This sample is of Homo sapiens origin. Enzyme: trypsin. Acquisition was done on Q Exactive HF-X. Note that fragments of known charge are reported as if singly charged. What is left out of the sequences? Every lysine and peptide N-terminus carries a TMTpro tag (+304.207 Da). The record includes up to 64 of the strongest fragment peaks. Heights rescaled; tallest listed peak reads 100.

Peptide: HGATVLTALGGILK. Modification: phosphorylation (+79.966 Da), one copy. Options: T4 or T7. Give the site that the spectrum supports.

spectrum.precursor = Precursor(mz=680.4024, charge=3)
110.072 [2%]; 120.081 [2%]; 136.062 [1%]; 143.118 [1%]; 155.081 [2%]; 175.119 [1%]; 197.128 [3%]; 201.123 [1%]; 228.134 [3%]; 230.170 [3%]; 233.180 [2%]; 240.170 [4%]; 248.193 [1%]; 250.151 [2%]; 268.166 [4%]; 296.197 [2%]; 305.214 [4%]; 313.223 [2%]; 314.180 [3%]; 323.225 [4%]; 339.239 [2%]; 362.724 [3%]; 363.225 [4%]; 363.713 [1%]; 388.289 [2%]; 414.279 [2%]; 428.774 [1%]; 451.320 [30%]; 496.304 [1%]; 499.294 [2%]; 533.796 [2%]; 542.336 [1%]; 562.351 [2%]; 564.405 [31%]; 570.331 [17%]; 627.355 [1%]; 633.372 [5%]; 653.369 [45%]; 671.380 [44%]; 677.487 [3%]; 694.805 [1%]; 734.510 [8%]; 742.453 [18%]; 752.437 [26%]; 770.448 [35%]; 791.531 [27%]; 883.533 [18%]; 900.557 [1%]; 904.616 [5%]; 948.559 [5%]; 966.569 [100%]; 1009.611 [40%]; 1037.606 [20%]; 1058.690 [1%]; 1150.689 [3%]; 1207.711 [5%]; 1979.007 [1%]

b4 at 671.380, b5 at 770.448 and b6 at 883.533 can be explained by T7 but not by T4. Answer: T7 (HGATVLT[+79.9663]ALGGILK).

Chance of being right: 0.99
Assignments:
- imm H, 110.07
- int(TV), 201.12
- int(LGG), 228.13
- b2^2, 250.15
- whole tag, 305.21
- a1, 414.28
- y1, 451.32
- b2, 499.29
- a3, 542.34
- y2, 564.41
- b3, 570.33
- b4-H2O, 653.37
- b4, 671.38
- y3, 677.49
- y4, 734.51
- a5, 742.45
- b5-H2O, 752.44
- b5, 770.45
- y5, 791.53
- b6, 883.53
- y6, 904.62
- b7-H3PO4, 966.57
- b8-H3PO4, 1037.61
- y8-H3PO4, 1058.69
- b9-H3PO4, 1150.69
- b10-H3PO4, 1207.71